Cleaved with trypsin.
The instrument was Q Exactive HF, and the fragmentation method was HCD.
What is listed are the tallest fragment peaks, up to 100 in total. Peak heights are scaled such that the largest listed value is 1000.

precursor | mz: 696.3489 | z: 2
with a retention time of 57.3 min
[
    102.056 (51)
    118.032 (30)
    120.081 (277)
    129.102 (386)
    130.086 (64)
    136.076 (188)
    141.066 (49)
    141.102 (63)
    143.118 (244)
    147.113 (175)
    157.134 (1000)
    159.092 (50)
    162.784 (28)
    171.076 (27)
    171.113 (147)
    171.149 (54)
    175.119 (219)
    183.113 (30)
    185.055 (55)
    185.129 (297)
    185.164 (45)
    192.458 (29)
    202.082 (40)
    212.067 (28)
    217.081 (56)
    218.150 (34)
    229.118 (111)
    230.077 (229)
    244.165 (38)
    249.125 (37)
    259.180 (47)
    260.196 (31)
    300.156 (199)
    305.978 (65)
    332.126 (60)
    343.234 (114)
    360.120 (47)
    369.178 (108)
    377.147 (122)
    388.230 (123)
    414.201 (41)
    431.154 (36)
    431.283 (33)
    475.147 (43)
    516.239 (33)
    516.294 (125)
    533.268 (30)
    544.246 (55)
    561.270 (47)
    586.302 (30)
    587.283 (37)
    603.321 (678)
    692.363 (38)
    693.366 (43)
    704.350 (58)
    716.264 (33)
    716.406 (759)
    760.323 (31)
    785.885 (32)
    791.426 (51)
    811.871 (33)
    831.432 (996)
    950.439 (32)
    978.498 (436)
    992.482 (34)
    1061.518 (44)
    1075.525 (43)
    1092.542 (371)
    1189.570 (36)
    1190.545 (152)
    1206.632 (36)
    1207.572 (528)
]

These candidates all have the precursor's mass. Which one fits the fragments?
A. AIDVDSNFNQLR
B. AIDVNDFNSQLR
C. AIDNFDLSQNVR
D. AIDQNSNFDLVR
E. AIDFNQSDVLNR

The answer is AIDNFDLSQNVR, option C. Ion matches (b and y): 6 for A, 5 for B, 13 for C, 5 for D and 7 for E.

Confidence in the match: 0.99
Matched peaks: 120.081 immonium F, 157.134 a2+, 175.119 y1+, 185.129 b2+, 202.082 int DN-CO, 229.118 int ID, 230.077 int DN, 300.156 b3+, 377.147 int DNF, 388.230 y3+, 414.201 b4+, 516.294 y4+, 533.268 a5+, 544.246 b5-NH3+, 561.270 b5+, 603.321 y5+, 716.406 y6+, 831.432 y7+, 978.498 y8+, 1075.525 y9-NH3+, 1092.542 y9+, 1189.570 y10-H2O+, 1190.545 y10-NH3+, 1207.572 y10+